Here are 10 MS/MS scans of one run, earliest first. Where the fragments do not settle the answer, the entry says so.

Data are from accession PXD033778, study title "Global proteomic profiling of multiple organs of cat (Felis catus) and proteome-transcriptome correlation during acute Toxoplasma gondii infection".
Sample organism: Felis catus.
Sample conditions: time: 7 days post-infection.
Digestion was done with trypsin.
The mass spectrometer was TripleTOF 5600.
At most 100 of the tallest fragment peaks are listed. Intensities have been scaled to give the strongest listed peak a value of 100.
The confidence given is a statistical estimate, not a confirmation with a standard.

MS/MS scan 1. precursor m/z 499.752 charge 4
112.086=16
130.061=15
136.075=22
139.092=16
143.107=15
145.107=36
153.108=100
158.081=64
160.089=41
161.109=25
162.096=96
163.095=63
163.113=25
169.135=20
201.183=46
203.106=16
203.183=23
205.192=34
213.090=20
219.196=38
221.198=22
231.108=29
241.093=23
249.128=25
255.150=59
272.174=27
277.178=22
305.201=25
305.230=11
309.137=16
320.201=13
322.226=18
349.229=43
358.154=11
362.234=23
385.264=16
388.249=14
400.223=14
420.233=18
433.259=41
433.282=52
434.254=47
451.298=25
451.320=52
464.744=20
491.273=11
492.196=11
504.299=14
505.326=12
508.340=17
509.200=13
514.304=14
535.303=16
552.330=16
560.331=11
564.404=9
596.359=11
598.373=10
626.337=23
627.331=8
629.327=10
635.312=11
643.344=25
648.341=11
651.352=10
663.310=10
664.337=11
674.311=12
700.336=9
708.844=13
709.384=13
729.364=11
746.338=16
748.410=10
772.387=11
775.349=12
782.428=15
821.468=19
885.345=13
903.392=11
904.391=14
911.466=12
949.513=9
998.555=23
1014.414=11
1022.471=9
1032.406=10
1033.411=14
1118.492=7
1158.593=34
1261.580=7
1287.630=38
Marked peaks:
255.150  y2-17
433.282  b1
1287.630  y10
1158.593  y9
272.174  y2
643.344  y5
464.744  y7^2+
385.264  y3
782.428  y6-17
400.223  y6^2+
514.304  y4
708.844  y11^2+
709.384  b3
911.466  y7-17
635.312  y10-18^2+
700.336  y11-17^2+
Assignment: [iTRAQ8plex]-QFEETEEREEIPR
Probability: 90%
Calculated mass: 1994.9852 Da
Protein match: SAP domain-containing protein (ACIN1, A0ABI7XFZ2)
Species: Felis catus

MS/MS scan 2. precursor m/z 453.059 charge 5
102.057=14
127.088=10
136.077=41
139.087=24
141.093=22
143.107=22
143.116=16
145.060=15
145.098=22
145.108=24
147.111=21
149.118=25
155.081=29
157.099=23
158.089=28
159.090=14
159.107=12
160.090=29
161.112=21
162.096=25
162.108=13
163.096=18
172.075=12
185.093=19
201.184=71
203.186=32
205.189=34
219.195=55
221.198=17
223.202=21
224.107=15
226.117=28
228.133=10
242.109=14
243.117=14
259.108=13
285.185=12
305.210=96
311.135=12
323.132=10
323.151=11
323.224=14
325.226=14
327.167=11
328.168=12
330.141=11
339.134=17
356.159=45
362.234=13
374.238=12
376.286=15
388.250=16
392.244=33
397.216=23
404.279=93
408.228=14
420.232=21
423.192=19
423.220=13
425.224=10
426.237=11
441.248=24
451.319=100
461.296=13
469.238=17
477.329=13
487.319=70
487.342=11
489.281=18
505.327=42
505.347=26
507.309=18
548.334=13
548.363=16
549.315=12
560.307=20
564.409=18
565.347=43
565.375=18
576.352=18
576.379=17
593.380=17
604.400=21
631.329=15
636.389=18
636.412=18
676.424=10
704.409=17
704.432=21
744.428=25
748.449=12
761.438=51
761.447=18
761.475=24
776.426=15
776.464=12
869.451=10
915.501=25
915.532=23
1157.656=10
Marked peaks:
451.319  y1
404.279  b1
487.319  b2-18
356.159  PSGN internal
505.327  b2
744.428  b5-17
915.532  b7
704.432  b4
636.389  y3
761.447  b5
469.238  PSGNI internal
548.363  a3
376.286  a1
477.329  a2
548.334  y2-17
1157.656  b9
Assignment: [iTRAQ8plex]-VTAQGPGLEPSGNIANK[iTRAQ8plex]
Probability: 99%
Calculated mass: 2260.2637 Da
Protein match: Calponin-homology (CH) domain-containing protein (FLNA, A0ABI7VSR4)
Species: Felis catus

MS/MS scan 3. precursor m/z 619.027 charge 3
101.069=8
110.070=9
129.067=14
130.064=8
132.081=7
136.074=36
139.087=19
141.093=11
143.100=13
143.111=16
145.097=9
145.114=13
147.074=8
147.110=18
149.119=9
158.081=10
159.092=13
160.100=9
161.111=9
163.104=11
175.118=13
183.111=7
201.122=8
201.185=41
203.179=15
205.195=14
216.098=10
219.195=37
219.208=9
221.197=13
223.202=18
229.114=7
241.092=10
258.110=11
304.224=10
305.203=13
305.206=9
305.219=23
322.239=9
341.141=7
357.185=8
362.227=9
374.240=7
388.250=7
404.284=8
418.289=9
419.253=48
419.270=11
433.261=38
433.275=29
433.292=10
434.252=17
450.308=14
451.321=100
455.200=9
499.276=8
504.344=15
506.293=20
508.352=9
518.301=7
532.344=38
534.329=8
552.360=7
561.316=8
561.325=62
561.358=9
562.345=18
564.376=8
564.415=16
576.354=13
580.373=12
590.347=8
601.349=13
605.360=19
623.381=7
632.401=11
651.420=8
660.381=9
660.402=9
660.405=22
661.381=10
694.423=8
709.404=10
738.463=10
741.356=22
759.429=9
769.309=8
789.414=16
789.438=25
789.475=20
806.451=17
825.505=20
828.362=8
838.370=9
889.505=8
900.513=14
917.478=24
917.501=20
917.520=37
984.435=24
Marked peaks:
451.321  y1
561.325  b2
433.275  b1
789.438  b4
825.505  y5
917.501  b5
632.401  a3
738.463  y4
660.402  b3
889.505  a5
Assignment: [iTRAQ8plex]-QQVEQLSSSLK[iTRAQ8plex]
Probability: 95%
Calculated mass: 1854.0672 Da
Protein match: Nuclear mitotic apparatus protein 1 N-terminal hook domain-containing protein (NUMA1, A0ABI8A9V2)
Species: Felis catus

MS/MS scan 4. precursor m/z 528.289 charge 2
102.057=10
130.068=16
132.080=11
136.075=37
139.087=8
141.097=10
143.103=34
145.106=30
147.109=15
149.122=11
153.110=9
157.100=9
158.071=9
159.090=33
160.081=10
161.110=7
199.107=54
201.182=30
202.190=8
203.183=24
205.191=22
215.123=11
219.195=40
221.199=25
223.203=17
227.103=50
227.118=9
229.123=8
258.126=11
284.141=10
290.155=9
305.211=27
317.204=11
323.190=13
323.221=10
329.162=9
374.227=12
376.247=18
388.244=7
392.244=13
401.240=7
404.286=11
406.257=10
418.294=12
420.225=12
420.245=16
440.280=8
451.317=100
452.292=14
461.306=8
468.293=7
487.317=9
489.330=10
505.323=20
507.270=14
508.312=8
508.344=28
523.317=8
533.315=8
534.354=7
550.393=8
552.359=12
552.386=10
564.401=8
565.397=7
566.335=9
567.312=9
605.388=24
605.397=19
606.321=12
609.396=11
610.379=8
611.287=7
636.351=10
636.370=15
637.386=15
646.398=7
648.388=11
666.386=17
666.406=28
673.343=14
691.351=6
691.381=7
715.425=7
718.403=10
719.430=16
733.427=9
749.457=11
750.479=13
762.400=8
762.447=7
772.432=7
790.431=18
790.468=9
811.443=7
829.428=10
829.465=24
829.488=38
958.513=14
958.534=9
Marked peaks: none made
Assignment: no peptide assigned

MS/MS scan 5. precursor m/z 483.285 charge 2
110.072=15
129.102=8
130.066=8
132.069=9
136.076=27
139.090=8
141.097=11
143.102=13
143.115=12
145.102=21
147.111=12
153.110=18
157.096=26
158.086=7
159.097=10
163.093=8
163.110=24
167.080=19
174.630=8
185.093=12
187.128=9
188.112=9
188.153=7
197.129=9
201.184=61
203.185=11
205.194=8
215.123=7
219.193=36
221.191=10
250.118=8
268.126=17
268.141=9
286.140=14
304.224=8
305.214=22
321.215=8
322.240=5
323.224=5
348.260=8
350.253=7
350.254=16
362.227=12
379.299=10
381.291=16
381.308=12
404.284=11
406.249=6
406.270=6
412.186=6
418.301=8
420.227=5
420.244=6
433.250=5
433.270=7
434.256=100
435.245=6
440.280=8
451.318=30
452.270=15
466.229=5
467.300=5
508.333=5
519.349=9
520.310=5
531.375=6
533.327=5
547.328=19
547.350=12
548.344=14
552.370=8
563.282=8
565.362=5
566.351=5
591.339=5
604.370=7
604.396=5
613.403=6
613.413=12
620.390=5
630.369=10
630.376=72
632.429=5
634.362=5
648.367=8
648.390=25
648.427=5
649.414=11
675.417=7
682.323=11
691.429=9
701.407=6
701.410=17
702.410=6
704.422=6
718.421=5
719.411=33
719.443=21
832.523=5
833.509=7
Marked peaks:
305.214  intact tag
215.123  y4-17^2+
433.270  b2
704.422  b5
591.339  b4
Assignment: [iTRAQ8plex]-GASALSR
Probability: 75%
Other candidates: something unlisted (confidence 25%)

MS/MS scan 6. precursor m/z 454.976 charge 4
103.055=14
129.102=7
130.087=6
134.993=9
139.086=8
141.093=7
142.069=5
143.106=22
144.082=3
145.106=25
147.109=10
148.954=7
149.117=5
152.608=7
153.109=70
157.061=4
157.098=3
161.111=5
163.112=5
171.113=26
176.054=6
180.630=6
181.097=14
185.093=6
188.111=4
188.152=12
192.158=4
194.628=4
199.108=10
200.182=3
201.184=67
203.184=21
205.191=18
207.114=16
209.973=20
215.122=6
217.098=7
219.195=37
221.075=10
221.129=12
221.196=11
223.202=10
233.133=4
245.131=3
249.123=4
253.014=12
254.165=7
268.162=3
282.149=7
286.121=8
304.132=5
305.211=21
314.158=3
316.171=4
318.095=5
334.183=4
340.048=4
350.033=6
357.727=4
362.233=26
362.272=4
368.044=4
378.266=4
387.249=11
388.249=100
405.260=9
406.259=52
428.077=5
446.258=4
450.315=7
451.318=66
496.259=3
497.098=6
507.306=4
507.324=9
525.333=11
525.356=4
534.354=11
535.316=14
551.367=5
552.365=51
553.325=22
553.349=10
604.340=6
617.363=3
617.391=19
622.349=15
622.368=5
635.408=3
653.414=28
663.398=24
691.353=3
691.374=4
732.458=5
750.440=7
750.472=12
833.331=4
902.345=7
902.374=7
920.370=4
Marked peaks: none made
Assignment: none found

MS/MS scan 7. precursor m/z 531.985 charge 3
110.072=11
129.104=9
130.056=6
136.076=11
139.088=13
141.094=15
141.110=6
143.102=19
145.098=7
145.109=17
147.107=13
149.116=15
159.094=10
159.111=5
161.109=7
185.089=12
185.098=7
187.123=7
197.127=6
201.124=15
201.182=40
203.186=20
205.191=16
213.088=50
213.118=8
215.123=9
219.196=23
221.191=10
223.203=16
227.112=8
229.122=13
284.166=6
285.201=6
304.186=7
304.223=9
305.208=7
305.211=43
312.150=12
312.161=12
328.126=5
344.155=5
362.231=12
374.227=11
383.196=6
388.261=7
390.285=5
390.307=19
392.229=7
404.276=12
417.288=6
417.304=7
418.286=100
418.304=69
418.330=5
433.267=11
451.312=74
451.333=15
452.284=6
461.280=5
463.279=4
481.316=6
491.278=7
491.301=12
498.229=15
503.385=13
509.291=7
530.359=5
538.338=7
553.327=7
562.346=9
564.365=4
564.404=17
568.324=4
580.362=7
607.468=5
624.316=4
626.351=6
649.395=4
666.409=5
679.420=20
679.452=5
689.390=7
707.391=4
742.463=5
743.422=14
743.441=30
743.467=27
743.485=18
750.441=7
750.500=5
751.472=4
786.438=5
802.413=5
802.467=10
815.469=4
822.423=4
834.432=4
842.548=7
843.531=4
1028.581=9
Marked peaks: none made
Assignment: not identified

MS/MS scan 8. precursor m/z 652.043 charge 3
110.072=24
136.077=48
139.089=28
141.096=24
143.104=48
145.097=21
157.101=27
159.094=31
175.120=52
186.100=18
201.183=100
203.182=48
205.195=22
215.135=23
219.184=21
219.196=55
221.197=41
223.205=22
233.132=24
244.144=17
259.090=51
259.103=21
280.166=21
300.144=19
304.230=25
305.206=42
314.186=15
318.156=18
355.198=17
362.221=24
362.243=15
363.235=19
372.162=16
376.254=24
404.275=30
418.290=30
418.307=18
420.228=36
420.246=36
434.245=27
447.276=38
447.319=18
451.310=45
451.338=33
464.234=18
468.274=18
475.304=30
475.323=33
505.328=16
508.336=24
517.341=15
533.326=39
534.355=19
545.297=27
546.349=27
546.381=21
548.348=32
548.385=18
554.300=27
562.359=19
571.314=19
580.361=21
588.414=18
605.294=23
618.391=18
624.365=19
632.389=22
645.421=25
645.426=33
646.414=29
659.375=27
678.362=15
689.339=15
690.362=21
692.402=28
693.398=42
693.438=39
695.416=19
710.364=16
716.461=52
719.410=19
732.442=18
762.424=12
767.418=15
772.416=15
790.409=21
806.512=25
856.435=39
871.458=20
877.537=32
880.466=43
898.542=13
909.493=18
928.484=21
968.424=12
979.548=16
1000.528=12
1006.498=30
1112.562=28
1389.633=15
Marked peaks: none made
Assignment: no peptide assigned

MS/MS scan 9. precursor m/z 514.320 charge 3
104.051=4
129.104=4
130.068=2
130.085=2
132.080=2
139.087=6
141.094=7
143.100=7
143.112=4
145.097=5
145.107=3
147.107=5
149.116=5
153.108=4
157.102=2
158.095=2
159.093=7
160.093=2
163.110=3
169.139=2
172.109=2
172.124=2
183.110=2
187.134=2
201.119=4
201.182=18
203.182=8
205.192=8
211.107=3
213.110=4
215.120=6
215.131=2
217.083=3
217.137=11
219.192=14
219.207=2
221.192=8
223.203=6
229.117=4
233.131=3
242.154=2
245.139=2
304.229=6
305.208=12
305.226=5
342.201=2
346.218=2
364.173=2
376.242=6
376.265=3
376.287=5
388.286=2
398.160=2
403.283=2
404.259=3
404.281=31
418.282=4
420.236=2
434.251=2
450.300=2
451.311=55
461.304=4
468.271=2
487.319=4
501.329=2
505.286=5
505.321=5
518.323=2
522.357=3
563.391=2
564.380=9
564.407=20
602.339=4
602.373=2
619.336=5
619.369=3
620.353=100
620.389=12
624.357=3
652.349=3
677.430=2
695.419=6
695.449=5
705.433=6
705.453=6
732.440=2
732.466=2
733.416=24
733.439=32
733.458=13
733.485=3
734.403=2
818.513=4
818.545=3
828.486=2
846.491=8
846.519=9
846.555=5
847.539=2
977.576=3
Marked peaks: none made
Assignment: no reliable match

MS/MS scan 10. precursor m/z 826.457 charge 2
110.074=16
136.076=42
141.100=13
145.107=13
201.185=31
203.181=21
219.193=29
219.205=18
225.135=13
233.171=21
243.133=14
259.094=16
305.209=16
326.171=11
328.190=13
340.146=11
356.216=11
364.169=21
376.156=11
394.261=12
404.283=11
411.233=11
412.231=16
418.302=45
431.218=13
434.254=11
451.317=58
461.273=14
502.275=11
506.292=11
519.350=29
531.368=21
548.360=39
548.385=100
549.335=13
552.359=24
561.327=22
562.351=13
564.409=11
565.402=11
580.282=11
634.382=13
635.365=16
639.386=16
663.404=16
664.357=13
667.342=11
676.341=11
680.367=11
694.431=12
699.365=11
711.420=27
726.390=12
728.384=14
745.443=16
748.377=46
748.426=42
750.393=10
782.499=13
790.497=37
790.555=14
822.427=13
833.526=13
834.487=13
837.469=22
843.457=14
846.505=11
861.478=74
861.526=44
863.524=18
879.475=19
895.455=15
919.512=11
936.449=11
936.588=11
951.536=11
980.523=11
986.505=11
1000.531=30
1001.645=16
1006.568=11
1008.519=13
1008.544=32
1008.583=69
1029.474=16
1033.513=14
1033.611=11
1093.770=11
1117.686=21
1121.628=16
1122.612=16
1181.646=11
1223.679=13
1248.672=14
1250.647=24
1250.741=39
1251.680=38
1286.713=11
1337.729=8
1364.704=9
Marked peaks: none made
Assignment: no confident match